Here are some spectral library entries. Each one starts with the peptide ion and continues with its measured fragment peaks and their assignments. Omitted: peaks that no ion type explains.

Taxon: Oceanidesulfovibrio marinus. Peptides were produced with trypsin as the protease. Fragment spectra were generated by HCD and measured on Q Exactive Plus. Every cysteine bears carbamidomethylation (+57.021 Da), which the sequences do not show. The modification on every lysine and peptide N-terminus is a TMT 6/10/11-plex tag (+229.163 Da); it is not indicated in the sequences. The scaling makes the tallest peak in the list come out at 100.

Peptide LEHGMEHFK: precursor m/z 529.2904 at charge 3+
110.071 48 immonium H
120.081 6 immonium F
230.170 56 tag ion
249.096 6 internal EH-H2O
267.108 4 internal EH
305.181 12 b3²⁺
330.704 29 y3²⁺
333.691 33 b4²⁺
343.253 4 b1
376.275 100 y1
399.211 6 b5²⁺
463.733 11 b6²⁺
472.297 11 b2
489.256 4 y6²⁺
523.289 4 precursor-H2O³⁺
523.344 43 y2
523.621 5 precursor-H2O³⁺+i
532.262 10 b7²⁺
557.784 4 y7²⁺
609.353 6 b3
660.401 12 y3
666.376 8 b4
789.441 3 y4
797.414 6 b5
898.466 3 a6
926.461 13 b6
Reliability: 99%